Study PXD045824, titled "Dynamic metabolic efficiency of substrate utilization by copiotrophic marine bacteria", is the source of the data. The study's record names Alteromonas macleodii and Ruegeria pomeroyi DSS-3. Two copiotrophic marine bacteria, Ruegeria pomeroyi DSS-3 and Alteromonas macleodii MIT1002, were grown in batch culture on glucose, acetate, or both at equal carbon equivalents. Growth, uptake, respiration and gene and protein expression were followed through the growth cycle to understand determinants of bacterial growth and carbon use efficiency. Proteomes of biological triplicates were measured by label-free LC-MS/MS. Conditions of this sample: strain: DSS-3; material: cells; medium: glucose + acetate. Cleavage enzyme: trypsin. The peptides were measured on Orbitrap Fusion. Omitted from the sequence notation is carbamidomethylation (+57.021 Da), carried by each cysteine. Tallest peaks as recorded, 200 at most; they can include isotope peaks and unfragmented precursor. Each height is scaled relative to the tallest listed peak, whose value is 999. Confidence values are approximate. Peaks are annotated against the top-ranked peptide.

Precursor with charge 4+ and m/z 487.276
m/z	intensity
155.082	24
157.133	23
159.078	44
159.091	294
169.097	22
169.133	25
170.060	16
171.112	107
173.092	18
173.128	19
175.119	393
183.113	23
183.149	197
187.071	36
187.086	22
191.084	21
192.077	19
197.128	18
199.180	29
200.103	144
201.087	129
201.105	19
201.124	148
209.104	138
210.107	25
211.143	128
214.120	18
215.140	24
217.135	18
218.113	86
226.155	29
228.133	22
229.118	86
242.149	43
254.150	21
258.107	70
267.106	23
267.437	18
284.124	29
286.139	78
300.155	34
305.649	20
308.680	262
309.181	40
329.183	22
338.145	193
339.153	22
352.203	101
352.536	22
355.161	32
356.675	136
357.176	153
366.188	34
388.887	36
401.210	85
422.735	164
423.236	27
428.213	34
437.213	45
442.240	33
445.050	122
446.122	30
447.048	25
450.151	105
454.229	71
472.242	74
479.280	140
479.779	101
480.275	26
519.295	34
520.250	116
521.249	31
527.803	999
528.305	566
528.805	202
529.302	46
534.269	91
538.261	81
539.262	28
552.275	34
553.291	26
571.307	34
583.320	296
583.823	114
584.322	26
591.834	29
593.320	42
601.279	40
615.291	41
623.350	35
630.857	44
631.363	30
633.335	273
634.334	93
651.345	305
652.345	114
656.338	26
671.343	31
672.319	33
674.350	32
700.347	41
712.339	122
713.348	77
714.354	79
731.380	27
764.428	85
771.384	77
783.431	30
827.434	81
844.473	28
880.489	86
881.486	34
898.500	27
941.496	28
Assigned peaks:
m/z 175.119: y1
m/z 308.680: y5 2+
m/z 731.380: y6
m/z 366.188: y6 2+
m/z 422.735: y7 2+
m/z 479.280: y8 2+
m/z 527.803: y9 2+
m/z 352.203: y9 3+
m/z 591.834: y10 2+
m/z 209.104: b2
m/z 338.145: b3
m/z 437.213: b4
m/z 538.261: b5
m/z 651.345: b6
m/z 764.428: b7
m/z 714.354: y6-NH3
m/z 827.434: y7-NH3
m/z 519.295: y9-NH3 2+
m/z 583.320: y10-NH3 2+
m/z 520.250: b5-H2O
m/z 633.335: b6-H2O
m/z 623.350: a6
m/z 159.078: int. DA-CO
m/z 171.112: int. AV
m/z 173.128: int. VT-CO
m/z 183.113: int. VT-H2O
m/z 183.149: int. PL-CO
m/z 187.071: int. DA
m/z 197.128: int. TL-H2O
m/z 201.124: int. VT
m/z 211.143: int. PL
m/z 215.140: int. TL
m/z 229.118: int. EV
m/z 242.149: int. LQ
m/z 267.106: int. HE
m/z 286.139: int. DAV
m/z 300.155: int. LDA
m/z 442.240: int. DAVR
m/z 210.107: b2 isotope
m/z 309.181: y5 2+ isotope
m/z 352.536: y9 3+ isotope
m/z 423.236: y7 2+ isotope
m/z 479.779: y8 2+ isotope
m/z 521.249: b5-H2O isotope
m/z 528.305: y9 2+ isotope
m/z 528.805: y9 2+ 2nd isotope
m/z 529.302: y9 2+ 3rd isotope
m/z 539.262: b5 isotope
m/z 583.823: y10-NH3 2+ isotope
m/z 584.322: y10-NH3 2+ 2nd isotope
m/z 634.334: b6-H2O isotope
m/z 652.345: b6 isotope
Candidate peptides:
1. AHEVTLLQPLLDAVRDR (near certain)
Chemical formula: C85H144N26O26 | Matched intensity: 67% | Backbone bonds with an ion: 12 of 16 | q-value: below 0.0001 | Protein match: Aminotransferase, class V (SPO1916, Q5LS54) | Taxon: Ruegeria pomeroyi | Stretches of unproven order: A1-H2, A13-D16